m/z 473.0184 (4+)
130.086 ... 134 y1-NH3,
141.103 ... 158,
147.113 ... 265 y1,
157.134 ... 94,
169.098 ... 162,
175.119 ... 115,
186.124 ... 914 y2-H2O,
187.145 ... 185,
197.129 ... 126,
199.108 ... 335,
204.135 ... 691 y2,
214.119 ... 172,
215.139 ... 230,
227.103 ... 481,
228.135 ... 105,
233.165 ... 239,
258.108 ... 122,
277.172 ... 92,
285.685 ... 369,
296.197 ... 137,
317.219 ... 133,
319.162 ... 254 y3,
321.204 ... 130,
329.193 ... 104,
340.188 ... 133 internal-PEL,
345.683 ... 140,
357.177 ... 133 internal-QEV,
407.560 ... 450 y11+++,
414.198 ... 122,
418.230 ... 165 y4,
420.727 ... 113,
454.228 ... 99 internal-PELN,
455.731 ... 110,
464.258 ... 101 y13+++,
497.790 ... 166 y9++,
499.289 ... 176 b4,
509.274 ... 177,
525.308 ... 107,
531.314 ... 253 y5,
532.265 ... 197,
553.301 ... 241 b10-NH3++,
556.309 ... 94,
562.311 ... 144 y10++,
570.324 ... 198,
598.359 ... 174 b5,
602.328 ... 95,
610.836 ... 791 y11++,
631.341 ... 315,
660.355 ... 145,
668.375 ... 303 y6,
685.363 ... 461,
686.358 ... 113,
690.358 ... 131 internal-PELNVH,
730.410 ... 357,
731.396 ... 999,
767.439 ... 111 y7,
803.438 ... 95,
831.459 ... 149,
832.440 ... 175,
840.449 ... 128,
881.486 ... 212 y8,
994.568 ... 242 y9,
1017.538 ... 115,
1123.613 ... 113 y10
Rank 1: IKQEVAPELNVHLVDGK, probability 99%
Mods: none; Monoisotopic mass: 1888.0418 Da; Observed mass: 1888.044 Da

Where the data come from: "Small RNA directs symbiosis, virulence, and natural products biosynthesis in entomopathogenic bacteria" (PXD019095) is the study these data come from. The sample was obtained from Photorhabdus laumondii. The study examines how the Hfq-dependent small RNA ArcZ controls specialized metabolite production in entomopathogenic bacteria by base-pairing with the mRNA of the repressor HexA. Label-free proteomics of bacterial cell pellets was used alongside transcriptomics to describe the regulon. Digest: trypsin. What were the spectra measured on? Q Exactive.